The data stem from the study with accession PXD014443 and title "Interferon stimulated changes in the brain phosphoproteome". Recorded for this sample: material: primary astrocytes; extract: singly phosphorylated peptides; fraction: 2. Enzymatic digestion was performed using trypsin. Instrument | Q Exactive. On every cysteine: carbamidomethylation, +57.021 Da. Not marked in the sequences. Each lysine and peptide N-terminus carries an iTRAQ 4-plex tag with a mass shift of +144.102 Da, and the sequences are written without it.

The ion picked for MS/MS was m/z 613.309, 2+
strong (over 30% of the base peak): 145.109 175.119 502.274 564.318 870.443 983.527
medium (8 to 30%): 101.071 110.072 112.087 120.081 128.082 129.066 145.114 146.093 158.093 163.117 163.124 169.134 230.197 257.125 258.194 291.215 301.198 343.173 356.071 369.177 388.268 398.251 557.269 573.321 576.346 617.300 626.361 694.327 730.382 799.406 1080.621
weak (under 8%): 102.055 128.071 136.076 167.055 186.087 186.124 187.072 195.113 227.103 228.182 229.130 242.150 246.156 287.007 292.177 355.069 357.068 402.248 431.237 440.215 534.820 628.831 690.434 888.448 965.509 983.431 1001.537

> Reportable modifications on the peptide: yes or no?
Yes, phosphorylation on S3.

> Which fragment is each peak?
y1 (175.119); y2 (246.156); y4 (431.237); y5 (502.274); y6 (617.300); y7 (730.382); b1 (258.194); y1-NH3 (158.093); y2-NH3 (229.130); y3-NH3 (343.173); y8-H3PO4 (799.406); y9-H3PO4 (870.443); b3-H3PO4 (398.251); b5-H3PO4 (626.361); a1 (230.197); parent-H3PO4(2+) (564.318); internal AN (186.087); internal DA (187.072); internal AAN (257.125); imm R-NH3 (112.087); cleaved tag (145.109)

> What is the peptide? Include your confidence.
{"IAS[Phospho]LDAANAR": "99%"}

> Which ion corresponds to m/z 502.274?
The ion y5 accounts for m/z 502.274: the last 5 residues (AANAR), charge 1+.

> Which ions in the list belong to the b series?
b1.

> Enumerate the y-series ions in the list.
y1, y2, y4, y5, y6 and y7.